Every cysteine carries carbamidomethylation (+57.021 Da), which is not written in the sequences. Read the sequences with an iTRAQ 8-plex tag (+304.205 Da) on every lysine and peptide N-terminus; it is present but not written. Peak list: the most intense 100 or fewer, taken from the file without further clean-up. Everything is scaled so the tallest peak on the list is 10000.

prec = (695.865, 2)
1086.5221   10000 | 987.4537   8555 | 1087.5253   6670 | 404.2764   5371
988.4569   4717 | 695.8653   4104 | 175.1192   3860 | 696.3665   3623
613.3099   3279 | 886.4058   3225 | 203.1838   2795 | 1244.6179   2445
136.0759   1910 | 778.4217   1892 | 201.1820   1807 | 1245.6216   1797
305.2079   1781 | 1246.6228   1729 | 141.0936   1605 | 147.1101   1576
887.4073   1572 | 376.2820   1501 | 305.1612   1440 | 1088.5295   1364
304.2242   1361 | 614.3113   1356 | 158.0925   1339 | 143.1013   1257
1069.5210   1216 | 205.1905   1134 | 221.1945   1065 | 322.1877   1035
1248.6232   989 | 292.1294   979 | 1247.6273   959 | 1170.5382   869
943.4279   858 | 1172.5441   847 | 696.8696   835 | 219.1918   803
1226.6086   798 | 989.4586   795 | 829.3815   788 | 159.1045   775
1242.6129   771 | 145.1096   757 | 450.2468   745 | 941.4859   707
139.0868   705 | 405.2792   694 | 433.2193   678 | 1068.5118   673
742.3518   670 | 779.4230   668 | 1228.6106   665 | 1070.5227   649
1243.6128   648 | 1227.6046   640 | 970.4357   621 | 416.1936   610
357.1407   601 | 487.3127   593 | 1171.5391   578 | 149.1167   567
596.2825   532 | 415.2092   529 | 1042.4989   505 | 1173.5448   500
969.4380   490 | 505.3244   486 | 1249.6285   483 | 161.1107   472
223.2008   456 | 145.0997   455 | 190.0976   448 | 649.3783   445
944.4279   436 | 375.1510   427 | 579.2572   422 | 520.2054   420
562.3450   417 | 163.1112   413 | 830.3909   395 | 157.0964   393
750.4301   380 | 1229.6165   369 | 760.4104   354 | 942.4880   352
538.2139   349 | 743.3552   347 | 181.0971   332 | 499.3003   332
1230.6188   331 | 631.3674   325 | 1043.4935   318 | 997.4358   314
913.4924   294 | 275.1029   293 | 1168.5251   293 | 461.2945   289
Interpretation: VTGSEYQFR
How sure: high
Modified residues: only the fixed ones; Calculated monoisotopic mass: 1389.7195 Da; Bonds covered: 8 of 8; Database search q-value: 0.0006
Ion assignments:
- 136.0759: Imm-Y
- 158.0925: y1-NH3
- 175.1192: y1
- 292.1294: int YQ
- 305.1612: y2-NH3
- 322.1877: y2
- 375.1510: int TGSE
- 376.2820: a1
- 404.2764: b1
- 405.2792: b1 M+1
- 433.2193: y3-NH3
- 450.2468: y3
- 487.3127: b2-H2O
- 505.3244: b2
- 562.3450: b3
- 596.2825: y4-NH3
- 613.3099: y4
- 614.3113: y4 M+1
- 631.3674: b4-H2O
- 649.3783: b4
- 695.8653: p++
- 696.3665: p++ M+1
- 696.8696: p++ M+2
- 742.3518: y5
- 743.3552: y5 M+1
- 750.4301: a5
- 760.4104: b5-H2O
- 778.4217: b5
- 779.4230: b5 M+1
- 829.3815: y6
- 830.3909: y6 M+1
- 886.4058: y7
- 887.4073: y7 M+1
- 913.4924: a6
- 941.4859: b6
- 942.4880: b6 M+1
- 969.4380: y8-H2O
- 970.4357: y8-NH3
- 987.4537: y8
- 988.4569: y8 M+1
- 989.4586: y8 M+2

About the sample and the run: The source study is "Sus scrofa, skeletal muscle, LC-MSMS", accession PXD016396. The biological material was derived from Sus scrofa domesticus. Sample conditions: run type: fraction series; strain: Duroc x Landrace x Large White crossbred; material: longissimus dorsi skeletal muscle; multiplexed diets: control (1.31% lysine), lysine deficiency (0.83% lysine), lysine rescue, pooled reference; fraction: 14. Digestion enzyme: trypsin. Mass spectrometer: Orbitrap Fusion. Fragmentation method: HCD.